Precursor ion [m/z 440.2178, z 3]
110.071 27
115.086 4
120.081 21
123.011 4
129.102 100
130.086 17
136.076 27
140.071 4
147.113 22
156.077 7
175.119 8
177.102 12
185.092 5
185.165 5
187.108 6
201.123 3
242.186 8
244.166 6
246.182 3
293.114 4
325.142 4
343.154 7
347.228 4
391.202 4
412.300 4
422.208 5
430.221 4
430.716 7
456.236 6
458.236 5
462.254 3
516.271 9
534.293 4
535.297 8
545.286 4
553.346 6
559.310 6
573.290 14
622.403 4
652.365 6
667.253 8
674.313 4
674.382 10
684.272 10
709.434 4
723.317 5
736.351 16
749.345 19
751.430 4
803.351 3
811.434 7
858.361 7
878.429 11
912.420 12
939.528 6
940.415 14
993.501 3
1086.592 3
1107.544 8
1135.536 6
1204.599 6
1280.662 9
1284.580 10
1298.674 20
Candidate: NPNYRDPDSIK (99%)
Mods: none
Chemical formula: C56H87N17O20
Monoisotopic mass: 1317.6313 Da
Error: +0.2 ppm
Explained intensity: 34%
Backbone bonds with an ion: 7 of 10
Precursor neutral mass: 1317.632 Da
Stretches of unproven order: Y4-D6, S9-I10
Peak identities:
mz,ion
147.113,y1
347.228,y3
462.254,y4
559.310,y5
993.501,y8
1107.544,y9
1204.599,y10
129.102,y1-H2O
130.086,y1-NH3
242.186,y2-H2O
136.076,imm(Y)

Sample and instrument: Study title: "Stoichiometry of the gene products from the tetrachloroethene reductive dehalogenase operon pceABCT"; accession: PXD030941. Cleaved with trypsin. Spectrometer: Orbitrap Exploris 480.